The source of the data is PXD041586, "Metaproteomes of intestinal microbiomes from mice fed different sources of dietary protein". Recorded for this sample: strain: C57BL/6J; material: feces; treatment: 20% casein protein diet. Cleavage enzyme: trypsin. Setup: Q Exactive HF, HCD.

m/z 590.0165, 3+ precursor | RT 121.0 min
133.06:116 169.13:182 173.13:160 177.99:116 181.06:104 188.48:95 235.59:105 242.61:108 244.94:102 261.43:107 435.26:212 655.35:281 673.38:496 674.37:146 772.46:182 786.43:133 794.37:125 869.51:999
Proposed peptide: ELSMIVLLPVEINGLK (confidence 90%)
Mods: none
Explained intensity: 61%
Cleavages seen: 4 of 15
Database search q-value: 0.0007
Measured neutral mass: 1767.028 Da
Order not fixed by the main ion series: E1-L7, E11-K16
Peak labels: {"y6": 673.38, "y7": 772.46, "y8": 869.51, "y8^2+": 435.26, "b7": 786.43, "b6-18": 655.35}